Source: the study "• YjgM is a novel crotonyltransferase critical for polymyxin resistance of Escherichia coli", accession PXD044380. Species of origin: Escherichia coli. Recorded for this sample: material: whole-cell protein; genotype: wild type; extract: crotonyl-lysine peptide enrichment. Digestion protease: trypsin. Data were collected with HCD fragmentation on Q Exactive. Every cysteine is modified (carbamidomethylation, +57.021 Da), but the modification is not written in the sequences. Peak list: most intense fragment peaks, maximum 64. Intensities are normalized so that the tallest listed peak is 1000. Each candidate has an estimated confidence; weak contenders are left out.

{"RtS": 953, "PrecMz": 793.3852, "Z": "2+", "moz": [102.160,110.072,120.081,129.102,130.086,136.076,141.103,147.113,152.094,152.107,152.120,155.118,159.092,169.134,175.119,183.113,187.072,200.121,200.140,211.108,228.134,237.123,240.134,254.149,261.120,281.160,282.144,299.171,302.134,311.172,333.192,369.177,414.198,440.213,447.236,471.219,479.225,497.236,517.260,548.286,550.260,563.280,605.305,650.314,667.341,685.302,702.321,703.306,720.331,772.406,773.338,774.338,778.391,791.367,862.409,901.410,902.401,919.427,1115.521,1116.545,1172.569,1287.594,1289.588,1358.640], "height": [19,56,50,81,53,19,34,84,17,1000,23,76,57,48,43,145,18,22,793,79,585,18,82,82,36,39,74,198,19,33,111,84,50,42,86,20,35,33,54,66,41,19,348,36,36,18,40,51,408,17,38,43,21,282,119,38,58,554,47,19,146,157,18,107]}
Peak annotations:
* 147.113 = y1
* 333.192 = y2
* 447.236 = y3
* 548.286 = y4
* 605.305 = y5
* 720.331 = y6
* 791.367 = y7
* 862.409 = y8
* 919.427 = y9
* 1172.569 = y11
* 1287.594 = y12
* 1358.640 = y13
* 228.134 = b2
* 299.171 = b3
* 414.198 = b4
* 471.219 = b5
* 667.341 = b6
* 129.102 = y1-H2O
* 130.086 = y1-NH3
* 702.321 = y6-H2O
* 703.306 = y6-NH3
* 774.338 = y7-NH3
* 901.410 = y9-H2O
* 902.401 = y9-NH3
* 211.108 = b2-NH3
* 281.160 = b3-H2O
* 282.144 = b3-NH3
* 650.314 = b6-NH3
* 200.140 = a2
* 187.072 = internal AD
* 254.149 = internal GK(cr)
* 311.172 = internal GK(cr)G
* 369.177 = internal DGK(cr)
* 440.213 = internal ADGK(cr)
* 159.092 = immonium W
Sequences that fit: {"NLADGK(cr)GAADGTNWK": "very strong"}
Formula: C68H104N20O24; Calculated mass: 1584.7532 Da; Precursor error: +1.6 ppm; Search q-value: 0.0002; From protein: D-galactose/methyl-galactoside binding periplasmic protein MglB (mglB, P0AEE5); Protein positions: 294-308; Taxon: Escherichia coli